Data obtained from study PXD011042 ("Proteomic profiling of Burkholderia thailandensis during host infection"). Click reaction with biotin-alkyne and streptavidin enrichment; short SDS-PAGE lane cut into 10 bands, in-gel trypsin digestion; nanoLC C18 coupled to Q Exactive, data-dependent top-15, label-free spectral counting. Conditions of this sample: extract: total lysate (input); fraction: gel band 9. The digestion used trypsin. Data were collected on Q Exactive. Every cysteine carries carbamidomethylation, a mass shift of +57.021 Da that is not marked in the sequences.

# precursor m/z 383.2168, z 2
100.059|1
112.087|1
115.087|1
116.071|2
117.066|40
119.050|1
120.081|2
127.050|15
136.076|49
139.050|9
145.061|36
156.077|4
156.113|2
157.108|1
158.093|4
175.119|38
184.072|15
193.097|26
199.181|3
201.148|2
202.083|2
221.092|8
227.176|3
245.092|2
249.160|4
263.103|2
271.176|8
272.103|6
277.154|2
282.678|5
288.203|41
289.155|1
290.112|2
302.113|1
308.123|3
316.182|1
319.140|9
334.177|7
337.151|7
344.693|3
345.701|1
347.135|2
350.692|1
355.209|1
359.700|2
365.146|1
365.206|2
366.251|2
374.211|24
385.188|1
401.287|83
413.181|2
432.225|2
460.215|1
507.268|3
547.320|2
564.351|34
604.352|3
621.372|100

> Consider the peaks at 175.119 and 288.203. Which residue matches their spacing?
For a gap of 113.084, the match is leucine or isoleucine (L/I), with residue mass 113.084.

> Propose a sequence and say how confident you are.
GSGYLLR
Posterior probability: 0.98
Alternatives: none

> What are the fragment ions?
112.09: imm. R-NH3 | 117.07: a2+ | 127.05: b2-H2O+ | 136.08: imm. Y | 145.06: b2+ | 157.11: y1-H2O+ | 158.09: y1-NH3+ | 175.12: y1+ | 184.07: b3-H2O+ | 193.10: GY-CO internal | 199.18: LL-CO internal | 202.08: b3+ | 221.09: GY internal | 227.18: LL internal | 249.16: YL-CO internal | 271.18: y2-NH3+ | 277.15: YL internal | 282.68: y4++ | 288.20: y2+ | 290.11: SGY-H2O internal | 308.12: SGY internal | 334.18: GYL internal | 337.15: a4+ | 345.70: y6-H2O++ | 347.14: b4-H2O+ | 365.15: b4+ | 374.21: precursor-H2O++ | 401.29: y3+ | 460.22: b5-H2O+ | 547.32: y4-NH3+ | 564.35: y4+ | 621.37: y5+

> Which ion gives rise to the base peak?
Peak at m/z 621.372, assigned y5+: the last 5 residues (GYLLR), charge 1+.

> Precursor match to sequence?
Theoretical m/z 383.2163; mass error +1.3 ppm.